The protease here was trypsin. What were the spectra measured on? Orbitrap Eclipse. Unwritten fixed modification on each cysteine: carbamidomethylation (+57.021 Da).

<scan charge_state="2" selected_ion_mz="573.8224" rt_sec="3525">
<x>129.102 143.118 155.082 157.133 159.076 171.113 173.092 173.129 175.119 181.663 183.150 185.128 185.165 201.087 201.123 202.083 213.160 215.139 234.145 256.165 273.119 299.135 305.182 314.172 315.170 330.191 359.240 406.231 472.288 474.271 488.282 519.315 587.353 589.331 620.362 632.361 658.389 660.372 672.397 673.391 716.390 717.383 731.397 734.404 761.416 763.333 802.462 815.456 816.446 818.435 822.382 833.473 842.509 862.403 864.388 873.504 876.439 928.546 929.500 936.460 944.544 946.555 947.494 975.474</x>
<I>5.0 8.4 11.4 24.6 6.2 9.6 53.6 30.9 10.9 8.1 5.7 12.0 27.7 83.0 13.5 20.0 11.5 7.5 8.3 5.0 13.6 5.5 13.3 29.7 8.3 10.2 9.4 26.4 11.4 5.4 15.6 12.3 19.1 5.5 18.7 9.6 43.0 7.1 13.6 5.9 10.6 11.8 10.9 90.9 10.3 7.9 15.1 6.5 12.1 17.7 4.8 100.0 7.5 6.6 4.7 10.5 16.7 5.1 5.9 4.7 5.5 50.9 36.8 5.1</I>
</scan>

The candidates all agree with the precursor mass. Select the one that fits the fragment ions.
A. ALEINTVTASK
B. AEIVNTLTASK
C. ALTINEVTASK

B - AEIVNTLTASK. Count the b and y ions that match: 6 for A, 10 for B and 4 for C.

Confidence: 99%
Marked peaks:
m/z 833.473: y8
m/z 734.404: y7
m/z 201.087: b2
m/z 173.092: a2
m/z 946.555: y9
m/z 314.172: b3
m/z 185.165: IV-CO internal
m/z 406.231: y4
m/z 620.362: y6
m/z 305.182: y3
m/z 519.315: y5
m/z 816.446: y8-NH3
m/z 717.383: y7-NH3
m/z 213.160: IV internal
m/z 716.390: y7-H2O
m/z 234.145: y2
m/z 215.139: TL internal
m/z 815.456: y8-H2O
m/z 159.076: AS internal
m/z 928.546: y9-H2O
m/z 129.102: y1-H2O
Further peaks fit a co-eluting peptide: SNAAGIEATLAK, charge 2, m/z 573.31; its peaks: b2 202.083, b3 273.119, y6 632.361, y8 802.462, y9 873.504, y10 944.544